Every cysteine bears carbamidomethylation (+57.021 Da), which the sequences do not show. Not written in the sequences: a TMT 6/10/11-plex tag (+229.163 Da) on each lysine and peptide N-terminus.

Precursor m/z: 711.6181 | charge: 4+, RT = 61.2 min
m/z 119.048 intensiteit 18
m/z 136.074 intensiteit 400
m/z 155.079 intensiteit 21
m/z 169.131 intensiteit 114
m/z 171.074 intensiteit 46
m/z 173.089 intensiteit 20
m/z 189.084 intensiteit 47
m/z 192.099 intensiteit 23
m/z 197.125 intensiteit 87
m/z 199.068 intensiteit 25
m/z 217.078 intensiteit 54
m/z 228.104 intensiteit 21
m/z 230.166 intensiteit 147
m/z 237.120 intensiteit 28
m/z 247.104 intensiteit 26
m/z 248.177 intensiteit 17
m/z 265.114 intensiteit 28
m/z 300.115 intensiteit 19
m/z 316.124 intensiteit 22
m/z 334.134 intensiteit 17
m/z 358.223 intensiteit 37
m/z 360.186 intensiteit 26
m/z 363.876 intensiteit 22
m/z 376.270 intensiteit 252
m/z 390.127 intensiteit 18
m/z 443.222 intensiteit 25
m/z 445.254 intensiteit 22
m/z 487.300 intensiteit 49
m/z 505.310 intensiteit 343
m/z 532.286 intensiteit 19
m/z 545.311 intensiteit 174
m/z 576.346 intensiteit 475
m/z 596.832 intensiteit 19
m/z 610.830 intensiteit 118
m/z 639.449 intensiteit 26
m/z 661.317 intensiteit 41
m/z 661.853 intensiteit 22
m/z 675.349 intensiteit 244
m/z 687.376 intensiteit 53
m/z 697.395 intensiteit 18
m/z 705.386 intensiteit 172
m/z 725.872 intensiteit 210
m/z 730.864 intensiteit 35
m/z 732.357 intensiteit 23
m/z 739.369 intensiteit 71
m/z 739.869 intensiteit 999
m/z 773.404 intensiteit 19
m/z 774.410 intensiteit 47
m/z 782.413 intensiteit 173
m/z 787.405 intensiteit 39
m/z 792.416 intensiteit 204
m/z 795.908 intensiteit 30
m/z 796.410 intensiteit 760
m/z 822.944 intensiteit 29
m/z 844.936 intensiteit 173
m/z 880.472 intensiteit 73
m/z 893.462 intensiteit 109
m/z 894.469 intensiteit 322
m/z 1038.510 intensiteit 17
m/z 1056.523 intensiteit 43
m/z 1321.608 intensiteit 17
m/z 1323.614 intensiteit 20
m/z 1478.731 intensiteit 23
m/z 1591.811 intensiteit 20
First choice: QSSEAKMEELPVYTSEAEK
Confidence in the match: 99%
Modifications: only the fixed ones
Elemental formula: C115[13C]12H206N25[15N]3O42S
Monoisotopic mass: 2842.4879 Da
Mass error: -15.7 ppm
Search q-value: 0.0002
Protein's organism: Mus musculus
Order not shown by the fragments: E4-A5
Ions assigned: 376.270 y1, 505.310 y2, 576.346 y3, 705.386 y4, 792.416 y5, 893.462 y6, 1056.523 y7, 358.223 b1, 445.254 b2, 532.286 b3, 732.357 b5, 545.311 b6++, 610.830 b7++, 675.349 b8++, 1478.731 b9, 739.869 b9++, 1591.811 b10, 796.410 b10++, 844.936 b11++, 894.469 b12++, 487.300 y2-H2O, 687.376 y4-H2O, 774.410 y5-H2O, 1038.510 y7-H2O, 739.369 y11-NH3++, 730.864 b9-H2O++, 787.405 b10-H2O++, 169.131 internal PV-CO, 171.074 internal TS-H2O, 189.084 internal TS, 197.125 internal PV, 199.068 internal SE-H2O, 217.078 internal SE, 237.120 internal YT-CO, 247.104 internal YT-H2O, 265.114 internal YT, 360.186 internal PVY, 390.127 internal MEE, 136.074 immonium Y, 230.166 intact tag

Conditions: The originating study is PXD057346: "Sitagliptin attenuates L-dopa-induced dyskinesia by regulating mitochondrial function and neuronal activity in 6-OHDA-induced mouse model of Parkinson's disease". Material from Mus musculus was analysed. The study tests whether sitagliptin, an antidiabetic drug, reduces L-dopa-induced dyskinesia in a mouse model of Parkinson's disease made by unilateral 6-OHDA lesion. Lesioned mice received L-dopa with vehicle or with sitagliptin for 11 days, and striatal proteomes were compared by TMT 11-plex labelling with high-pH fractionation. Recorded for this sample: run type: fraction series; material: striatum; mixed conditions: vehicle + L-dopa and sitagliptin + L-dopa; fraction: fraction 09. The peptides come from proteins digested with trypsin. The measurements used Orbitrap Exploris 240 as the mass spectrometer and HCD for fragmentation.